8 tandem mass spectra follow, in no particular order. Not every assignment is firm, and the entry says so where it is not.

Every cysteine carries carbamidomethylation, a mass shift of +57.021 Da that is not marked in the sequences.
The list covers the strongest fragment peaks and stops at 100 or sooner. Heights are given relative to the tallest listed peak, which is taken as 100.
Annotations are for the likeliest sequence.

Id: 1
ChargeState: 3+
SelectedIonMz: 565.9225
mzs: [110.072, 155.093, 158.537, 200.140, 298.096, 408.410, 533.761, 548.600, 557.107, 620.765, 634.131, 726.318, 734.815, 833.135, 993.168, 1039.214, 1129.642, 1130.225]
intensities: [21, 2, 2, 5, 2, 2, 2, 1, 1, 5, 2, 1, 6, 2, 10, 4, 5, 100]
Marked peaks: 110.072 (H immonium), 200.140 (a2), 620.765 (y9^2), 734.815 (y11^2)
First choice: NLEVCPKCDHHMR [toss-up]
Observed mass: 1694.746 Da

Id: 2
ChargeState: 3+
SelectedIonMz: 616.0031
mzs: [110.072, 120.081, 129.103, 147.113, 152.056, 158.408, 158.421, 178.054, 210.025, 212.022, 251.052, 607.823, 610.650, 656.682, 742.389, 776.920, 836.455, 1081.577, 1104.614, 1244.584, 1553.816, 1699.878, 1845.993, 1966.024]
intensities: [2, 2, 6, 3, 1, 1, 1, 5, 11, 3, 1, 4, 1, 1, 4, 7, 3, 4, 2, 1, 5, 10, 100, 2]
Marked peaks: 120.081 (F immonium), 129.103 (y1-H2O), 147.113 (y1), 742.389 (b7), 776.920 (b15^2), 1104.614 (y10), 1699.878 (b16), 1845.993 (p)
First choice: GNRVTVDGEIVRNAAFK [toss-up]
Observed mass: 1844.987 Da

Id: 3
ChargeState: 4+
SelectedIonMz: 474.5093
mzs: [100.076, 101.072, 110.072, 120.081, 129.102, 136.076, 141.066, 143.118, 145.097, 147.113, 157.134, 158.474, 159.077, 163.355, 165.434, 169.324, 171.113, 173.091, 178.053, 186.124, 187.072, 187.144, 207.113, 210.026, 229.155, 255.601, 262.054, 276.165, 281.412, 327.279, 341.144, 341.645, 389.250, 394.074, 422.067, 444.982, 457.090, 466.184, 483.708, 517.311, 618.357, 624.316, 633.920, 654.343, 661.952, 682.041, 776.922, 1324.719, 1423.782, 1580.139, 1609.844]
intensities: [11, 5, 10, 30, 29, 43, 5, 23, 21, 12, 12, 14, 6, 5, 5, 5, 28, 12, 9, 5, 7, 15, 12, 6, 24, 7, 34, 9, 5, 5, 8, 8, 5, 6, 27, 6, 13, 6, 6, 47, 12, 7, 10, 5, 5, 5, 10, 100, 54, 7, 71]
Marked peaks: 110.072 (H immonium), 129.102 (y1-H2O), 145.097 (a2), 147.113 (y1), 173.091 (b2), 186.124 (y2-H2O), 654.343 (y12-NH3^2), 776.922 (y14^2), 1324.719 (y12), 1423.782 (y13), 1609.844 (y15)
First choice: ATLGEVGNAEHMLRVLGK [very likely]
PTMs: none
Precursor error: -0.7 ppm
Bonds covered: 6 of 17
Observed mass: 1894.008 Da

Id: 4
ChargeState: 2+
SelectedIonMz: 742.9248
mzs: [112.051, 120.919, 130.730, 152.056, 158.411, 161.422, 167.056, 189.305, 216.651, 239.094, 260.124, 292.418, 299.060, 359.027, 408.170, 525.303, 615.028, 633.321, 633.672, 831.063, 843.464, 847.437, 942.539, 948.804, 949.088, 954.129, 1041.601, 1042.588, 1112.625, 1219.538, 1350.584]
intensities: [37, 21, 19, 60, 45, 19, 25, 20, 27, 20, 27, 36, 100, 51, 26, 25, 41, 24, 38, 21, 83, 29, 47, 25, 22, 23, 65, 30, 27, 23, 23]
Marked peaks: 260.124 (b3), 525.303 (b6-H2O), 843.464 (y8), 942.539 (y9), 1041.601 (y10), 1112.625 (y11)
First choice: SATIAVVGPLADSKR [very likely]
PTMs: none
Precursor error: -0.5 ppm
Bonds covered: 5 of 14
Observed mass: 1483.835 Da

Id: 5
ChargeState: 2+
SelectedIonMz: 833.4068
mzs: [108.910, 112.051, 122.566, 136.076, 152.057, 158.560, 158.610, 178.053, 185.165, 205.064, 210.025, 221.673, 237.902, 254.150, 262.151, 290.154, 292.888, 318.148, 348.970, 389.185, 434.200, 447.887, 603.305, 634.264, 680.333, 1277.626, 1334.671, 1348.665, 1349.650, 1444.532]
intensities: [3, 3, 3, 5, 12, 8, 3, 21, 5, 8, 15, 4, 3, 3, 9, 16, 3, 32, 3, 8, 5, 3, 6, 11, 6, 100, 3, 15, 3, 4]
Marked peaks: 205.064 (b2), 254.150 (b3-CH4SO), 262.151 (y2), 290.154 (a3), 318.148 (b3), 389.185 (b4), 434.200 (y4), 680.333 (y6), 1277.626 (y11), 1348.665 (y12)
First choice: M[Oxidation]GIAPQQMLFVGDSR [very likely]
PTMs: oxidation on M1
Precursor error: -1.4 ppm
Bonds covered: 6 of 14
Observed mass: 1664.799 Da

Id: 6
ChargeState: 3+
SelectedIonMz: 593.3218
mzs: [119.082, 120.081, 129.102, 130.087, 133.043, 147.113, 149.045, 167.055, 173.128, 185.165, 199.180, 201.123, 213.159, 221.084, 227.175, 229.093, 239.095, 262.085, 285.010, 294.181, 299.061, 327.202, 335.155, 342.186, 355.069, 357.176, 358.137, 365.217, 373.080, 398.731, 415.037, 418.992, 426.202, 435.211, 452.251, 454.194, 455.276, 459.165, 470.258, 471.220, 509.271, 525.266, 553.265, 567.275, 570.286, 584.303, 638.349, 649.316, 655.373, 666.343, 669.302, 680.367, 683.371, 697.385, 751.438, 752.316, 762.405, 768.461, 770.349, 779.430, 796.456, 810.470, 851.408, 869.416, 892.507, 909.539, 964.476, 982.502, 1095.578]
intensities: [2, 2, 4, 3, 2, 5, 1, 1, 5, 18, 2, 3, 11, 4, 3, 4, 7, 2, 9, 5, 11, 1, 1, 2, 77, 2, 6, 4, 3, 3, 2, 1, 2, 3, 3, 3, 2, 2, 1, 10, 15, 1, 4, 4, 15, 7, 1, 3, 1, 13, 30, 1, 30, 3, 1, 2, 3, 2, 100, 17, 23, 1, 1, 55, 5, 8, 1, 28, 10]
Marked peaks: 120.081 (F immonium), 129.102 (y1-H2O), 130.087 (y1-NH3), 133.043 (C(cam) immonium), 147.113 (y1), 173.128 (internal VT-CO), 185.165 (a2), 199.180 (internal II-CO), 201.123 (internal VT), 213.159 (b2), 227.175 (internal II), 229.093 (internal NN), 262.085 (internal TC), 294.181 (y2), 327.202 (b3), 335.155 (y6^2), 357.176 (internal NEI), 358.137 (internal NNE), 365.217 (y3), 435.211 (y8^2), 452.251 (y4), 470.258 (internal NEII), 471.220 (internal LNNE), 509.271 (y5), 553.265 (b5-NH3), 570.286 (b5), 655.373 (a6), 666.343 (b6-NH3), 669.302 (y6), 683.371 (b6), 768.461 (a7), 770.349 (y7), 779.430 (b7-NH3), 796.456 (b7), 851.408 (y8-H2O), 869.416 (y8), 892.507 (b8-NH3), 909.539 (b8), 982.502 (y9), 1095.578 (y10)
First choice: VLNNEIILVTCGSAFK [near certain]
PTMs: only the fixed ones
Precursor error: -0.5 ppm
Bonds covered: 13 of 15
Observed mass: 1776.944 Da

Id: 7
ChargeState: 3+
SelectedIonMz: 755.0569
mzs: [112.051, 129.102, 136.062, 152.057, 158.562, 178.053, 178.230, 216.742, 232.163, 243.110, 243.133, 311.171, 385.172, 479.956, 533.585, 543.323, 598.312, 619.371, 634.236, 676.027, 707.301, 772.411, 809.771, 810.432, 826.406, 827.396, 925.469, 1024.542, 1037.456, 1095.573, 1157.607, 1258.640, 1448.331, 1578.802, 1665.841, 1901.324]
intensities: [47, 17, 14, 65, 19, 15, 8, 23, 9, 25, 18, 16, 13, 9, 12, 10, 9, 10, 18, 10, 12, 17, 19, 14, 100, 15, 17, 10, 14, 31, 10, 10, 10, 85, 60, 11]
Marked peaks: 243.110 (internal NQ), 243.133 (b2), 385.172 (internal PATD), 598.312 (b5), 826.406 (y8), 925.469 (y9), 1024.542 (y10), 1095.573 (y11), 1578.802 (y16), 1665.841 (y17)
First choice: LENQLSPATDVAVVPHSSAAKE [very likely]
PTMs: none
Precursor error: -0.1 ppm
Bonds covered: 7 of 21
Observed mass: 2262.149 Da

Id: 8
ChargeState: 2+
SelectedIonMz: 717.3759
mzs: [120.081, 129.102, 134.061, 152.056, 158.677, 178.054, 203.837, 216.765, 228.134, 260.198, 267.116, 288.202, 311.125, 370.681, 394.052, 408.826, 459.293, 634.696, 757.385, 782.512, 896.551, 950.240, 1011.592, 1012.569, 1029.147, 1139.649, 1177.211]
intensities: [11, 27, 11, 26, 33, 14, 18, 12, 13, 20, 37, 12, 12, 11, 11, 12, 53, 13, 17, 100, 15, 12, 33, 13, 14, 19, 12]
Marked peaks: 120.081 (F immonium), 129.102 (y1-H2O), 260.198 (y2), 267.116 (a2), 459.293 (y4), 782.512 (y7), 896.551 (y8), 1011.592 (y9), 1139.649 (y10)
First choice: M[Oxidation]FQDNPLLAQLK [near certain]
PTMs: oxidation on M1
Precursor error: -0.8 ppm
Bonds covered: 6 of 11
Observed mass: 1432.737 Da

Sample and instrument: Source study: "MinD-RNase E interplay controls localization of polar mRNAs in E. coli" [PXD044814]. Species sampled: Escherichia coli. The digesting enzyme was trypsin. Measured on Q Exactive Plus. Processing: isotope clusters collapsed and converted to charge 1; other peaks left as measured.